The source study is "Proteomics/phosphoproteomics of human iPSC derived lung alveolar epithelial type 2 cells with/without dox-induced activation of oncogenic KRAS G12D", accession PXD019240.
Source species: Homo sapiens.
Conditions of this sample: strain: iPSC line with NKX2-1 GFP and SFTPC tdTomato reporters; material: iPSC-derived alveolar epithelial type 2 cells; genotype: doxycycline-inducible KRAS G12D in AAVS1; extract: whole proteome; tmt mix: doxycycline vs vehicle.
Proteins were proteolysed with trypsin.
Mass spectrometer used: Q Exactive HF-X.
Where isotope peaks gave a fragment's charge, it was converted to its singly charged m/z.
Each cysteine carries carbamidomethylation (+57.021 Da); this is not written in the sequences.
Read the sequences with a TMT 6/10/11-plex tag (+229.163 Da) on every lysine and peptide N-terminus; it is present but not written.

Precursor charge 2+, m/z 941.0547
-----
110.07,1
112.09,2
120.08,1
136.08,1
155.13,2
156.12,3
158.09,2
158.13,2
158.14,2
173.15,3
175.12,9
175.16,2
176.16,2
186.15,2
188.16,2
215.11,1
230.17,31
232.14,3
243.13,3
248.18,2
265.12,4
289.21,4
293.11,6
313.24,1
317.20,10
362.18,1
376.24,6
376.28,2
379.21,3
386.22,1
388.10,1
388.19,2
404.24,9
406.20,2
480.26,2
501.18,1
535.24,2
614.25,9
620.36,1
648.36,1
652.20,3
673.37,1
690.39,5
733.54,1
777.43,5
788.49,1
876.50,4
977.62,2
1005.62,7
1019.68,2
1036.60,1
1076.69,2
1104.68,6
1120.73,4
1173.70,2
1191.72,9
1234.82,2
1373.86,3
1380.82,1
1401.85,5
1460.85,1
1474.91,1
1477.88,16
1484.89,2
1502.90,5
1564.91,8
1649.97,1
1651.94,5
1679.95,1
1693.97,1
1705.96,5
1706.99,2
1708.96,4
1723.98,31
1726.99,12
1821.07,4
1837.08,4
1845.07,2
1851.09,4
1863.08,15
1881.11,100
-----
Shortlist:
1. SSPFKVSPLTFGR (99%)
Modifications: only the fixed ones
Chemical formula: C82[13C]8H143N19[15N]2O22
Theoretical neutral mass: 1880.0926 Da
Protein: Caveolae-associated protein 2 (CAVIN2, O95810)
Residues: 287-299
Organism: Homo sapiens
Observed mass: 1880.095 Da
Order not shown by the fragments: P8-L9
Peak assignments: 175.12 [y1], 232.14 [y2], 379.21 [y3], 480.26 [y4], 690.39 [y6], 777.43 [y7], 876.50 [y8], 1380.82 [y10], 1477.88 [y11], 1564.91 [y12], 317.20 [b1], 404.24 [b2], 648.36 [b4], 1005.62 [b5], 1104.68 [b6], 1191.72 [b7], 1401.85 [b9], 1502.90 [b10], 1649.97 [b11], 1706.99 [b12], 158.09 [y1-NH3], 215.11 [y2-NH3], 362.18 [y3-NH3], 673.37 [y6-NH3], 1460.85 [y11-NH3], 386.22 [b2-H2O], 1173.70 [b7-H2O], 1484.89 [b10-H2O], 289.21 [a1], 376.24 [a2], 620.36 [a4], 977.62 [a5], 1076.69 [a6], 1373.86 [a9], 1474.91 [a10], 1881.11 [precursor], 788.49 [internal PFKVS], 112.09 [imm. R-NH3], 120.08 [imm. F], 230.17 [tag ion]